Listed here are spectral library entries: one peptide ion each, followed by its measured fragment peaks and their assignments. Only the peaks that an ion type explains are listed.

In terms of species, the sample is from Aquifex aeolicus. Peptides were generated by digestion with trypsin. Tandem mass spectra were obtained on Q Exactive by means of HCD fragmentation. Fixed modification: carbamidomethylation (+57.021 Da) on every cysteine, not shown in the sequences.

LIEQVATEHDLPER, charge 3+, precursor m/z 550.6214
- 175.119 | 22 <y1>
- 199.180 | 100 <a2>
- 201.124 | 37 <internal DL-CO>
- 215.139 | 12 <internal IE-CO>
- 227.176 | 26 <b2>
- 229.119 | 27 <internal DL>
- 240.097 | 20 <internal EQ-H2O>
- 243.135 | 8 <internal IE>
- 258.108 | 18 <internal EQ>
- 383.696 | 10 <y6++>
- 401.214 | 25 <y3>
- 498.741 | 12 <y8++>
- 514.301 | 28 <y4>
- 534.256 | 18 <y9++>
- 583.792 | 19 <y10++>
- 629.326 | 12 <y5>
- 638.815 | 8 <y11-H2O++>
- 639.310 | 24 <y11-NH3++>
- 703.337 | 30 <y12-H2O++>
- 712.342 | 26 <y12++>
- 766.385 | 17 <y6>
- 768.877 | 6 <y13++>
- 895.426 | 13 <y7>
- 996.480 | 22 <y8>
- 1067.510 | 35 <y9>
- 1166.577 | 14 <y10>
Certainty: confident

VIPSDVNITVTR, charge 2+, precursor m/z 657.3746
- 157.097 | 12 <internal PS-CO>
- 175.119 | 8 <y1>
- 185.092 | 13 <internal PS>
- 185.165 | 46 <a2>
- 200.140 | 2 <internal NI-CO>
- 201.122 | 3 <internal TV>
- 213.159 | 11 <b2>
- 228.134 | 6 <internal NI>
- 276.166 | 5 <y2>
- 282.108 | 4 <internal PSD-H2O>
- 300.119 | 22 <internal PSD>
- 375.236 | 6 <y3>
- 399.187 | 11 <internal PSDV>
- 476.283 | 29 <y4>
- 513.229 | 5 <internal PSDVN>
- 542.296 | 4 <y10-H2O++>
- 542.791 | 4 <y10-NH3++>
- 551.299 | 100 <y10++>
- 589.367 | 16 <y5>
- 626.316 | 6 <internal PSDVNI>
- 703.410 | 44 <y6>
- 802.480 | 19 <y7>
- 917.502 | 34 <y8>
- 987.512 | 2 <y9-NH3>
- 1004.537 | 43 <y9>
- 1101.589 | 91 <y10>
Certainty: confident